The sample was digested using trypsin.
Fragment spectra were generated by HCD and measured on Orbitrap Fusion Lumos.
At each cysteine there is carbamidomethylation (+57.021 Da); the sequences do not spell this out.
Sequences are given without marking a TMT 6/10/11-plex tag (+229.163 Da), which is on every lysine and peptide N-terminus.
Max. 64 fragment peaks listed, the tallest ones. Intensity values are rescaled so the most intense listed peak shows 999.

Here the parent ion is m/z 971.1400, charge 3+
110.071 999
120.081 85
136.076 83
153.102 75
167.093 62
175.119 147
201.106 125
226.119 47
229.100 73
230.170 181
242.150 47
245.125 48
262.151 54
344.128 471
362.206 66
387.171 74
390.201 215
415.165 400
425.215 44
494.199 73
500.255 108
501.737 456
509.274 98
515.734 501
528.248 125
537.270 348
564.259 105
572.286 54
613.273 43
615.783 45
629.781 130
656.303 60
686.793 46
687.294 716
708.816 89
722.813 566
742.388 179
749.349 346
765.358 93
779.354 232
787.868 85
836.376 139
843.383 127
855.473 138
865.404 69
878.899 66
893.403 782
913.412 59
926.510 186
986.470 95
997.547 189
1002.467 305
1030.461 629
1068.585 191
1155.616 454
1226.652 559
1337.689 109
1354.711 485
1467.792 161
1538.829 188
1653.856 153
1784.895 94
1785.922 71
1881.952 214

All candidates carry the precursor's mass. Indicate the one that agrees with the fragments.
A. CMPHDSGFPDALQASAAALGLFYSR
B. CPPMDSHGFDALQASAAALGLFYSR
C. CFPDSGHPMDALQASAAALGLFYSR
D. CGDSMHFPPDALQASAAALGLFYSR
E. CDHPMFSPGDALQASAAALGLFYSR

C, namely CFPDSGHPMDALQASAAALGLFYSR.

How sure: confident, 99%
Marked peaks:
  175.119 y1
  262.151 y2
  425.215 y3
  572.286 y4
  742.388 y6
  855.473 y7
  926.510 y8
  997.547 y9
  1068.585 y10
  1155.616 y11
  1226.652 y12
  1354.711 y13
  1467.792 y14
  1538.829 y15
  1653.856 y16
  1784.895 y17
  1881.952 y18
  390.201 b1
  537.270 b2
  749.349 b4
  836.376 b5
  893.403 b6
  1030.461 b7
  515.734 b7^2
  564.259 b8^2
  629.781 b9^2
  687.294 b10^2
  722.813 b11^2
  779.354 b12^2
  843.383 b13^2
  878.899 b14^2
  245.125 y2-17
  1337.689 y13-17
  913.412 b15-18^2
  362.206 a1
  509.274 a2
  865.404 a6
  1002.467 a7
  201.106 internal-PM-28
  229.100 internal-PM
  242.150 internal-LQ
  344.128 internal-PMD
  415.165 internal-PMDA
  494.199 internal-PDSGH
  528.248 internal-PMDAL
  656.303 internal-PMDALQ
  110.071 imm(H)
  120.081 imm(F)
  136.076 imm(Y)
  230.170 tag ion
  1785.922 y17 isotope